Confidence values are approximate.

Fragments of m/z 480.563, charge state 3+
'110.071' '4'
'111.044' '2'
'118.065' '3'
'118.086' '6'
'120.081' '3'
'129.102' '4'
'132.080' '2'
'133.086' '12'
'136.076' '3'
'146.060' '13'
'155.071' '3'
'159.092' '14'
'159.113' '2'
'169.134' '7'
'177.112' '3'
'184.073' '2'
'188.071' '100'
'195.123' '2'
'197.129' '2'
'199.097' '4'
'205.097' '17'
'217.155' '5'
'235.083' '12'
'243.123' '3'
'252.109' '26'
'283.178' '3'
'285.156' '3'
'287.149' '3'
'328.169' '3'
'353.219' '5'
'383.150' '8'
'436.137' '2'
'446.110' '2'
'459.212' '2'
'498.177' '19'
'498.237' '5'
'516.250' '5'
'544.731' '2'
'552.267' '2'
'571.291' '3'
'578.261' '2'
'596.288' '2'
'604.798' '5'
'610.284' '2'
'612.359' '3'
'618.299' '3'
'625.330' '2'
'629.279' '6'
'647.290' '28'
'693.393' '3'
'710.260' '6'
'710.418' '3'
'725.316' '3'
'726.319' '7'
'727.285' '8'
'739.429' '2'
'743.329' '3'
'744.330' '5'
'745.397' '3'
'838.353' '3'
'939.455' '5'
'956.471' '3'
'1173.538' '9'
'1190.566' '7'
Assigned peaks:
y1 +W	205.097
b2 +NH	252.109
b3 +M	383.150
b4 +D	498.177
b6 +PD	710.260
b7 +K	838.353
b11++	618.299
b2-NH3	235.083
LNG internal	285.156
PDKLNG internal	625.330
immonium H	110.071
immonium W	159.092
ID: NHMDPDKLNGLW
Estimated confidence: almost certain
Molecular formula: C63H94N18O19S | Matched intensity: 26% | From protein: Torsin-1A-interacting protein 1 (TOR1AIP1, Q5JTV8) | Observed mass: 1438.667 Da

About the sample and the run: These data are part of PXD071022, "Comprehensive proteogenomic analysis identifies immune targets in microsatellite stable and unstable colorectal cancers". The analysed material came from Homo sapiens. Enzyme field: none; sample not digested. The measurements were made on Orbitrap Ascend.